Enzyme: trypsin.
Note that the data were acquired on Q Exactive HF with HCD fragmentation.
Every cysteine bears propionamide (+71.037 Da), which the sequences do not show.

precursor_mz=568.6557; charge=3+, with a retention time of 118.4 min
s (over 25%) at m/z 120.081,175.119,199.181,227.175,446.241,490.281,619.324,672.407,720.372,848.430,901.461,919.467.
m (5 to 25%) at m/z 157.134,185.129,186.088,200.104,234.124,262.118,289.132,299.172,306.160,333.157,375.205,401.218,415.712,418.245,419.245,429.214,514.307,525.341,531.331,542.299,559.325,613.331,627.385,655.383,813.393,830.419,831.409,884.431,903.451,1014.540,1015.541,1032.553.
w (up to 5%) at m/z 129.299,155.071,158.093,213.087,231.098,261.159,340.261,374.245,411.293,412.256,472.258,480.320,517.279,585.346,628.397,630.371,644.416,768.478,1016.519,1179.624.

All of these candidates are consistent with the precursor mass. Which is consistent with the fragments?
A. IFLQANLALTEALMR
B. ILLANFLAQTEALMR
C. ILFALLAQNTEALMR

B - ILLANFLAQTEALMR.

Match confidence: high
Interpreted peaks: imm. F (120.081); int(LA-CO) (157.134); y1-NH3 (158.093); y1 (175.119); int(LA) (185.129); int(AN) (186.088); a2 (199.181); int(AQ) (200.104); int(TE-H2O) (213.087); b2 (227.175); int(TE) (231.098); int(NF-CO) (234.124); int(FL) (261.159); int(NF) (262.118); y2-NH3 (289.132); int(LAN) (299.172); y2 (306.160); int(ANF) (333.157); b3 (340.261); int(NFL) (375.205); b4 (411.293); int(LLAN) (412.256); y7-H2O^2 (415.712); y3 (419.245); int(LANF) (446.241); y4 (490.281); b5 (525.341); y5 (619.324); a6 (644.416); b6-NH3 (655.383); b6 (672.407); y6 (720.372); y7-H2O (830.419); y7-NH3 (831.409); y7 (848.430); y8-H2O (901.461); y8 (919.467); y9-H2O (1014.540); y9-H2O M+1 (1015.541); y9 (1032.553); y10 (1179.624)